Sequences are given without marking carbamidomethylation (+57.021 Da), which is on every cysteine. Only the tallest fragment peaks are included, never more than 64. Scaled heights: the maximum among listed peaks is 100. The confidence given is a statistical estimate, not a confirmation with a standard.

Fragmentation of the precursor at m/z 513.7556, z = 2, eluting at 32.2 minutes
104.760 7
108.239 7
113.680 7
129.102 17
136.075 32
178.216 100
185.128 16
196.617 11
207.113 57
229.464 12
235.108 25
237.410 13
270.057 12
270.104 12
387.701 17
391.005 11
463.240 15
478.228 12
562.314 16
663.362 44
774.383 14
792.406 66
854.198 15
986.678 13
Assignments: 792.41 y6, 207.11 a2, 663.36 y5, 136.08 Y immonium, 235.11 b2, 387.70 y6-H2O(2+), 562.31 y4, 463.24 y3, 774.38 y6-H2O
Rank 1: AYETVCKR - 99%
Modified residues: only the fixed ones; Formula: C43H71N13O14S; Calculated mass: 1025.4964 Da; Error: +0.2 ppm; Bond coverage: 4 of 7; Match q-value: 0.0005; Species: Homo sapiens; Measured neutral mass: 1025.497 Da

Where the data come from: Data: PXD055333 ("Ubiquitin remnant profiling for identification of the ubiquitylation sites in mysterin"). Taxonomy: Homo sapiens. Experimental condition: strain: HEK293T; material: cells; genotype: mysterin RING finger and RZ finger mutant (H4014N/H4509A) overexpression; extract: K-ε-GG ubiquitin remnant peptide enrichment. enzyme=trypsin. Setup: Orbitrap Fusion Lumos, HCD.